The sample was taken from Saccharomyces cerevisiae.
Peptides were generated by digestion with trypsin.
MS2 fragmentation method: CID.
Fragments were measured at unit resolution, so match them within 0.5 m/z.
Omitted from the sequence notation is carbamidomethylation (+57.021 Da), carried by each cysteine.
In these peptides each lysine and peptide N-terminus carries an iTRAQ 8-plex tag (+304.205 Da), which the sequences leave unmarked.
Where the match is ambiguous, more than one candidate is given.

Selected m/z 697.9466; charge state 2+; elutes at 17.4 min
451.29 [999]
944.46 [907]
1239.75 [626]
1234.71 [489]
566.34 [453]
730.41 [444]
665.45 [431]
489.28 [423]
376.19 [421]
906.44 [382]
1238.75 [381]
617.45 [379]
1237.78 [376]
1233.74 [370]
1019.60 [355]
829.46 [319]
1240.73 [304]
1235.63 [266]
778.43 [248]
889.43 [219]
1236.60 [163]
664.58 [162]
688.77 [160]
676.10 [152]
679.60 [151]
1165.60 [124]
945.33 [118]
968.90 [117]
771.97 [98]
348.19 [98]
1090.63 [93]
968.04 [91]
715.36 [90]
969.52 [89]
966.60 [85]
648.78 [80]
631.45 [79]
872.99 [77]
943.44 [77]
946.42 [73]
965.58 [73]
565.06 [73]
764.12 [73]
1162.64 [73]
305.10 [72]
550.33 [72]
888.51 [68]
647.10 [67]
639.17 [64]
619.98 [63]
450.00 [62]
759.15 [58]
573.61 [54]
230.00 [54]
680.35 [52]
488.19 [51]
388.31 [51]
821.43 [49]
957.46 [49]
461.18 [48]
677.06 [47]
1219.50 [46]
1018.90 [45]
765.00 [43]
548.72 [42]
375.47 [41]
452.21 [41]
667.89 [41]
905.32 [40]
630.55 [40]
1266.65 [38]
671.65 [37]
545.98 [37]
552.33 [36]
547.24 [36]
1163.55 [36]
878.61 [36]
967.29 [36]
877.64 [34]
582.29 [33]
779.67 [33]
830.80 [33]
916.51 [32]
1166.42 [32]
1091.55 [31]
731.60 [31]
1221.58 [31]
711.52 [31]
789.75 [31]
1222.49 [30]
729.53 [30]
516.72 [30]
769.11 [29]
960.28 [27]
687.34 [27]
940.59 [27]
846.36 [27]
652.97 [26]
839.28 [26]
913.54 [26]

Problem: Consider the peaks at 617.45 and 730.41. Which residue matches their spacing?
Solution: Gap 112.96: leucine or isoleucine (L/I), residue mass 113.08.

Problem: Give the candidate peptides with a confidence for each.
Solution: AIQIVDK, near certain

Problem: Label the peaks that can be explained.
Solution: {"348.19": "a1", "376.19": "b1", "451.29": "y1", "452.21": "y1 isotope", "489.28": "b2", "566.34": "y2", "617.45": "b3", "665.45": "y3", "688.77": "precursor-H2O++", "730.41": "b4", "731.60": "b4 isotope", "778.43": "y4", "829.46": "b5", "888.51": "y5-H2O", "889.43": "y5-NH3", "906.44": "y5", "916.51": "a6", "944.46": "b6", "945.33": "b6 isotope", "1019.60": "y6"}